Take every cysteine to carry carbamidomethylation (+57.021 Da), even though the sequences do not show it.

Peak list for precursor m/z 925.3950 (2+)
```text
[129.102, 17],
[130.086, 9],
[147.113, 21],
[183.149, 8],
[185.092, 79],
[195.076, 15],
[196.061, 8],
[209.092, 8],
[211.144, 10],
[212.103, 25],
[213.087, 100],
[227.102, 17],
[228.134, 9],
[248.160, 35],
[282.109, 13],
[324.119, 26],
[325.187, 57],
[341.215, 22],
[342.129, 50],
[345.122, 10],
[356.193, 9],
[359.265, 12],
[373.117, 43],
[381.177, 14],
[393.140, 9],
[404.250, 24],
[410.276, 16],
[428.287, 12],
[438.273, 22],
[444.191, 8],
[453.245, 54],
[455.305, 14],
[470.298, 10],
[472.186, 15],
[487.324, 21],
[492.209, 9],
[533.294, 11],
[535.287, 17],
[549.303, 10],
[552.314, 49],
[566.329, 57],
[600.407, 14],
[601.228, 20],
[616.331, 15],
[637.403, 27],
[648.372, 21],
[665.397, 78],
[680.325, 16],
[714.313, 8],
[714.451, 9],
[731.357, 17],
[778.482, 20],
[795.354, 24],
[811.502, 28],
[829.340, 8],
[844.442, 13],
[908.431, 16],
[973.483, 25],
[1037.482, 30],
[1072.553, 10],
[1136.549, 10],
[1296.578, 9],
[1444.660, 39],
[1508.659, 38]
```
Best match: DPEPDCVEIDM[+15.9949]EGVTK
Reliability: confident, 99%
Modifications: oxidation on M11; Formula: C75H120N18O32S2; Bonds covered: 12 of 15; Order not shown by the fragments: D1-P2, P4-D5, G13-V14
Fragment ions: 213.087 [b2] | 185.092 [a2] | 342.129 [b3] | 373.117 [int(PDC)] | 1444.660 [y13-64] | 1508.659 [y13] | 248.160 [y2] | 1037.482 [y9] | 324.119 [b3-18] | 973.483 [y9-64] | 404.250 [y4] | 795.354 [y7] | 147.113 [y1] | 601.228 [int(PDCVE)] | 129.102 [y1-18] | 731.357 [y7-64] | 908.431 [y8] | 680.325 [y6] | 472.186 [int(PDCV)] | 195.076 [b2-18] | 616.331 [y6-64] | 844.442 [y8-64] | 533.294 [y5] | 1072.553 [y10-64] | 1136.549 [y10] | 130.086 [y1-17] | 1296.578 [y11] | 714.313 [int(PDCVEI)]

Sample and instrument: Species listed for the study: Spodoptera frugiperda and Trichoplusia ni. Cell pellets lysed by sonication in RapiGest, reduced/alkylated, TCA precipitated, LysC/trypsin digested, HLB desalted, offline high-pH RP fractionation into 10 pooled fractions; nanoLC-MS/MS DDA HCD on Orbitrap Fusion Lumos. Experimental condition: strain: Sf21; material: cells; extract: tryptic peptides, high pH reversed-phase prefractionated; method: MaxQuant Andromeda peak list, HCD FTMS. The digest was prepared with trypsin. These are deconvoluted peaks, so an ion of higher charge, the precursor included, can appear at its 1+ m/z.